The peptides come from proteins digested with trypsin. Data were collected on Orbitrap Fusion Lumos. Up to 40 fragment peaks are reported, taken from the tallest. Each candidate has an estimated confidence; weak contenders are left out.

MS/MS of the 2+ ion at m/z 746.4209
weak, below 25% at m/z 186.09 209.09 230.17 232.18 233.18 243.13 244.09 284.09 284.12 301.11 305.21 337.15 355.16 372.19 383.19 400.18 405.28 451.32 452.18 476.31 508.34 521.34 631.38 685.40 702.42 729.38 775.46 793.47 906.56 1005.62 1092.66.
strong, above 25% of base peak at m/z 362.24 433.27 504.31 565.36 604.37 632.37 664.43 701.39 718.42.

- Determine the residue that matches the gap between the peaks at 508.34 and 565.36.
  Measured gap 57.02 versus residue mass 57.02: a match to glycine (G).

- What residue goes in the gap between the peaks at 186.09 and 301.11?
  With a residue mass of 115.03, aspartate (D) matches the gap of 115.02.

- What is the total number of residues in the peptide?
  The peptide is 12 residues long.

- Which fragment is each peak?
  451.32: y1, 508.34: y2, 565.36: y3, 664.43: y4, 793.47: y5, 906.56: y6, 1005.62: y7, 1092.66: y8, 186.09: b2, 301.11: b3, 400.18: b4, 775.46: y5-H2O, 284.09: b3-NH3, 372.19: a4, 305.21: tag ion

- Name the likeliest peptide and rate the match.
  GQDVSVLEVGGK[+304.2071] (99%)

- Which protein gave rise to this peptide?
  Myomesin 2 (Myom2, Q14BI5), residues 1207 to 1218.